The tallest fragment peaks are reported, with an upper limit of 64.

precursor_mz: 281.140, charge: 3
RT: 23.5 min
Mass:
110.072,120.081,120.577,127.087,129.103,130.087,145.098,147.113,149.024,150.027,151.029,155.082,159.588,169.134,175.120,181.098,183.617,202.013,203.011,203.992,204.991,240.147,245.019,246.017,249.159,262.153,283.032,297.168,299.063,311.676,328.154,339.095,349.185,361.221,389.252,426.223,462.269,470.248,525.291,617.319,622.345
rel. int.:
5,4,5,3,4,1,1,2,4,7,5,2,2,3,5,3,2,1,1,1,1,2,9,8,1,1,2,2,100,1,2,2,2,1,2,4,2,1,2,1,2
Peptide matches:
- HAHFSSR, probability 90%
Mods: none; Cleavages seen: 3 of 6; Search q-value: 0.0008; Protein: Unconventional myosin-Id (MYO1D, O94832); Taxon: Homo sapiens; Measured neutral mass: 840.398 Da; Residues whose order the peaks leave open: H1-F4
Interpreted peaks:
m/z 110.072: imm. H
m/z 120.081: imm. F
m/z 175.120: y1+
m/z 262.153: y2+
m/z 328.154: b3-H2O+
m/z 349.185: y3+

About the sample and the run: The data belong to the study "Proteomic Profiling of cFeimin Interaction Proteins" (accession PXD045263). The origin of the sample is Homo sapiens. Experimental condition: strain: HSkMC; material: skeletal muscle cells; genotype: overexpression of Flag-tagged cFeimin; treatment: adenoviral infection; bait Flag-cFeimin; time: 48 h differentiation; extract: anti-Flag (DYKDDDK) agarose pull-down; fraction: gel region 50-75 kDa. The protein sample was treated with trypsin for digestion. Fragmentation: HCD; instrument: Orbitrap Fusion.